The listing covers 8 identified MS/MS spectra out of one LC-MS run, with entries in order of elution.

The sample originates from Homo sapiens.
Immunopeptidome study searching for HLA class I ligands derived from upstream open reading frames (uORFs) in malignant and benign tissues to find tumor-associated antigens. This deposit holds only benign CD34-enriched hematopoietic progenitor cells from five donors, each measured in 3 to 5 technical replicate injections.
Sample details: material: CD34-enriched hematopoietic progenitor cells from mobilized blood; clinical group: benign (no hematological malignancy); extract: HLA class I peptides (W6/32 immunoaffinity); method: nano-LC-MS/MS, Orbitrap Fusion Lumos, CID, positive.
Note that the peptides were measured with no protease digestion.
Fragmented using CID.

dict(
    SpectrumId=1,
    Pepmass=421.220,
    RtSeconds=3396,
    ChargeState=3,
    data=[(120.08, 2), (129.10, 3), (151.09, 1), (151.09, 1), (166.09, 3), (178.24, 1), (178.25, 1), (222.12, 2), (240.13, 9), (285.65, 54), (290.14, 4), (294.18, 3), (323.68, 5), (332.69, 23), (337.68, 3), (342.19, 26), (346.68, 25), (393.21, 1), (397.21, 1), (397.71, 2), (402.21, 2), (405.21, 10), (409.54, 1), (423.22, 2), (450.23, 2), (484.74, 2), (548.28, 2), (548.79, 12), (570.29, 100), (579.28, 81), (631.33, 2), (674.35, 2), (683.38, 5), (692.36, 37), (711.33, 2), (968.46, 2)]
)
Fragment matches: 120.08 = imm F | 166.09 = y(1) | 285.65 = y(4)^2 | 290.14 = b(5)^2 | 294.18 = y(2) | 337.68 = b(6)-18^2 | 342.19 = y(5)^2 | 346.68 = b(6)^2 | 393.21 = b(3) | 397.71 = y(6)-18^2 | 405.21 = y(3)-18 | 423.22 = y(3) | 450.23 = b(4) | 484.74 = b(8)^2 | 548.79 = b(9)^2 | 570.29 = y(4) | 579.28 = b(5) | 631.33 = precursor^2 | 674.35 = b(6)-18 | 683.38 = y(5) | 692.36 = b(6) | 968.46 = b(8)
Call: KTYGEIFEKF
Probability: 0.99
Lower-ranked matches: -
Modified residues: none
Cleavages seen: 7 of 9
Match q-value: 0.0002
Protein: NADH dehydrogenase [ubiquinone] 1 subunit C2 (NDUFC2, O95298)
Residues: 106-115
Observed mass: 1260.638 Da

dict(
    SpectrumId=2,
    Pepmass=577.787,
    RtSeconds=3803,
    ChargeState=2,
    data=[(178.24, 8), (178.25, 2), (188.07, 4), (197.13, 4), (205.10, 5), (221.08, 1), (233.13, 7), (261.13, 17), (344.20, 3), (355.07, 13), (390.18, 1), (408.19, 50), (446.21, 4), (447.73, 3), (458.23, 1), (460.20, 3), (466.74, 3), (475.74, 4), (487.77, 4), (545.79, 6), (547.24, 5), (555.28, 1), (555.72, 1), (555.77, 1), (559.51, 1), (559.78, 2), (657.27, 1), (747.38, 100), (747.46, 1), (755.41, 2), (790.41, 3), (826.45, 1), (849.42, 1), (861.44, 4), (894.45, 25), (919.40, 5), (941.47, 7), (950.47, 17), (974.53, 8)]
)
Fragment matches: 197.13 = b(2)-64 | 205.10 = y(1) | 233.13 = a(2) | 261.13 = b(2) | 344.20 = b(3)-64 | 390.18 = b(3)-18 | 408.19 = b(3) | 447.73 = y(7)^2 | 466.74 = b(8)-18^2 | 475.74 = b(8)^2 | 545.79 = precursor-64^2 | 747.38 = y(6) | 849.42 = b(7) | 894.45 = y(7) | 950.47 = b(8)
Call: M[Oxidation]LFPSRTTW
Probability: 0.99
Lower-ranked matches: -
Modified residues: oxidation on M1
Cleavages seen: 4 of 8
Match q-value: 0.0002
Protein: Mitogen-activated protein kinase kinase kinase kinase 1 (MAP4K1, Q92918)
Residues: 536-544
Observed mass: 1153.559 Da

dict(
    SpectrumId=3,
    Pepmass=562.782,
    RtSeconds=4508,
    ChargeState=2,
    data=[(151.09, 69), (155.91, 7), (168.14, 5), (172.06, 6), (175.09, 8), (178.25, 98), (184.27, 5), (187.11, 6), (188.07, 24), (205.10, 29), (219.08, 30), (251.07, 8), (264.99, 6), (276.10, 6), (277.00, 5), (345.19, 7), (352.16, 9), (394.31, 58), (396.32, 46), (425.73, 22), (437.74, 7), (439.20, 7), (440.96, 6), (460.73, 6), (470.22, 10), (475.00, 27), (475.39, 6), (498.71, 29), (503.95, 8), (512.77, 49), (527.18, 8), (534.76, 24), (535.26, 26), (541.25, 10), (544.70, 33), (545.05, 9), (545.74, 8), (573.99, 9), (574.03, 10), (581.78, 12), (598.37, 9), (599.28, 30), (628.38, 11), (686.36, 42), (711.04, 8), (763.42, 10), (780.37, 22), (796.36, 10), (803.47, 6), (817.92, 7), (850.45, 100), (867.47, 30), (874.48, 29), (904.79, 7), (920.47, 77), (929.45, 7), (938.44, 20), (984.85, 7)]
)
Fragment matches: 205.10 = y(1) | 345.19 = b(3) | 352.16 = y(2) | 439.20 = y(3) | 460.73 = b(8)^2 | 686.36 = b(6) | 780.37 = y(6) | 920.47 = b(8)
Call: STRPLMSFW
Probability: 0.99
Lower-ranked matches: -
Modified residues: none
Cleavages seen: 4 of 8
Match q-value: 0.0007
Protein: Inner nuclear membrane protein Man1 (LEMD3, Q9Y2U8)
Residues: 613-621
Observed mass: 1123.549 Da

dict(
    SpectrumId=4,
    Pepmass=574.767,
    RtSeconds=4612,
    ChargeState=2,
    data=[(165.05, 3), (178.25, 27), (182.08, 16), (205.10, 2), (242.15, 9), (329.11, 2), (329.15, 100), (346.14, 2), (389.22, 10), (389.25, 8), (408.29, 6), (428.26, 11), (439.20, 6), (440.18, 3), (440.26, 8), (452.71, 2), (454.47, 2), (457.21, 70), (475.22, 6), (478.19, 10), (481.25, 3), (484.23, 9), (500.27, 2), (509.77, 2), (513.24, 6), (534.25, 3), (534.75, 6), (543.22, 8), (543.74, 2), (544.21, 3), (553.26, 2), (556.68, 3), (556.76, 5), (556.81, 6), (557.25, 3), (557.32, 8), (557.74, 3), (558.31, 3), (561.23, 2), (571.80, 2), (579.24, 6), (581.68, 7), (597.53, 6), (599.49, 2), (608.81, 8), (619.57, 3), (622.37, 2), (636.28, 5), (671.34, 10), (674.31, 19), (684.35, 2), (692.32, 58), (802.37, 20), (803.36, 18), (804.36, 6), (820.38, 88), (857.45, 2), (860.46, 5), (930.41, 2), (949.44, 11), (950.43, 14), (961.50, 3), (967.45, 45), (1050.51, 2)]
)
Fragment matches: 182.08 = y(1) | 242.15 = internal-LQ | 329.15 = y(2) | 346.14 = b(3)-18 | 389.22 = internal-LQF | 439.20 = y(3)-18 | 440.18 = y(3)-17 | 457.21 = y(3) | 478.19 = b(4) | 561.23 = b(5)-18 | 579.24 = b(5) | 671.34 = y(5) | 674.31 = b(6)-18 | 692.32 = b(6) | 802.37 = b(7)-18 | 820.38 = b(7) | 949.44 = b(8)-18 | 950.43 = b(8)-17 | 967.45 = b(8)
Call: FSENTLQFY
Probability: 0.99
Lower-ranked matches: -
Modified residues: none
Cleavages seen: 5 of 8
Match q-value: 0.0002
Protein: Mediator of RNA polymerase II transcription subunit 24 (MED24, O75448)
Residues: 651-659
Observed mass: 1147.519 Da

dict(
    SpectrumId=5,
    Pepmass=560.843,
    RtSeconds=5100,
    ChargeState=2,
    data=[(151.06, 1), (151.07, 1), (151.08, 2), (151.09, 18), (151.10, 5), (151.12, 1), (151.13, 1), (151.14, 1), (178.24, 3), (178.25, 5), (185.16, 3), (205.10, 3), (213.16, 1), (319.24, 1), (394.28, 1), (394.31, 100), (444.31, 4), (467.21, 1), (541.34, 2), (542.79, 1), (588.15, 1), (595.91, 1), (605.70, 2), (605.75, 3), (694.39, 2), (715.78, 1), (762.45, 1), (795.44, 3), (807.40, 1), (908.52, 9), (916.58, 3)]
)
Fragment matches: 185.16 = a(2) | 205.10 = y(1) | 213.16 = b(2) | 694.39 = y(5) | 795.44 = y(6) | 908.52 = y(7) | 916.58 = b(8)
Call: LVITTKIFW
Probability: 0.90
Lower-ranked matches: -
Modified residues: none
Cleavages seen: 4 of 8
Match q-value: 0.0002
Protein: Voltage-gated potassium channel subunit beta-2 (KCNAB2, Q13303)
Residues: 113-121
Observed mass: 1119.671 Da

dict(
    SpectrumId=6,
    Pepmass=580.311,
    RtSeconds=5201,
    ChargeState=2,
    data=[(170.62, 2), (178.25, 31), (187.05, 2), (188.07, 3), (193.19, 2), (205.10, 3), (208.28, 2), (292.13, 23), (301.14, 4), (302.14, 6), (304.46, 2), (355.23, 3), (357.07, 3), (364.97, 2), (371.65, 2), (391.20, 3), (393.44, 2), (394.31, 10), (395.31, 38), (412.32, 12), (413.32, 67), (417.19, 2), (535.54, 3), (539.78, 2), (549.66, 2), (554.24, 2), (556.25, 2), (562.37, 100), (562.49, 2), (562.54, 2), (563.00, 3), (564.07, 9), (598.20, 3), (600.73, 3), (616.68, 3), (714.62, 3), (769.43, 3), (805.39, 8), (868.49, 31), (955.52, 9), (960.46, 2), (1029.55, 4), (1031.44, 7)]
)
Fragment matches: 205.10 = y(1) | 292.13 = y(2) | 355.23 = b(3) | 391.20 = y(3) | 769.43 = b(7) | 805.39 = y(7) | 868.49 = b(8) | 955.52 = b(9)
Call: ILQGPPYVSW
Probability: 0.90
Lower-ranked matches: -
Modified residues: none
Cleavages seen: 4 of 9
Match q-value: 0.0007
Protein: Endoglin (ENG, P17813)
Residues: 252-261
Observed mass: 1158.607 Da

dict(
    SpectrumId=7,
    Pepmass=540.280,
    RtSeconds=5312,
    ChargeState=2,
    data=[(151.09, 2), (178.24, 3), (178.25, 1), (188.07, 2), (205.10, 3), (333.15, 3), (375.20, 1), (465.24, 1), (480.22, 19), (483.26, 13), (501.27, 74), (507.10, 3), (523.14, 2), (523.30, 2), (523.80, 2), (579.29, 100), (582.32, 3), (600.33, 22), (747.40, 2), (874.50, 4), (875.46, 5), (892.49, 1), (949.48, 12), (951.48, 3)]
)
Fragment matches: 205.10 = y(1) | 333.15 = y(2) | 375.20 = internal-VFQ | 480.22 = y(3) | 483.26 = b(6)-18 | 501.27 = b(6) | 579.29 = y(4) | 582.32 = b(7)-18 | 600.33 = b(7) | 747.40 = b(8) | 875.46 = b(9)
Call: ATASGIVFQW
Probability: 0.90
Lower-ranked matches: -
Modified residues: none
Cleavages seen: 4 of 9
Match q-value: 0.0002
Protein: Secretion-regulating guanine nucleotide exchange factor (SERGEF, Q9UGK8)
Residues: 168-177
Observed mass: 1078.545 Da

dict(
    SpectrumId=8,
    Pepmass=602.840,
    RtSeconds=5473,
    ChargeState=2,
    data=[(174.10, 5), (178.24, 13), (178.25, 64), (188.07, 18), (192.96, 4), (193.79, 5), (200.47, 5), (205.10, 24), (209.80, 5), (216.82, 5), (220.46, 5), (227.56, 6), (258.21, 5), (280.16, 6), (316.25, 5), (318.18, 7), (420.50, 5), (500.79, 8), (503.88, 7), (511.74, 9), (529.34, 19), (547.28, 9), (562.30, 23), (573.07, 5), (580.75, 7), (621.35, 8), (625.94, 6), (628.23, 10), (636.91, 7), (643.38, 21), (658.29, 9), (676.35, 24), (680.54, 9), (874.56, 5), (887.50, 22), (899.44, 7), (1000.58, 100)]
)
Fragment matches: 205.10 = y(1) | 318.18 = y(2) | 500.79 = b(9)^2 | 529.34 = b(5) | 562.30 = y(4) | 643.38 = b(6) | 676.35 = y(5) | 887.50 = b(8) | 1000.58 = b(9)
Call: KSLSLNPFLW
Probability: 0.90
Lower-ranked matches: -
Modified residues: none
Cleavages seen: 4 of 9
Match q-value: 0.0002
Protein: Cell division cycle protein 27 homolog (CDC27, P30260)
Residues: 140-149
Observed mass: 1203.665 Da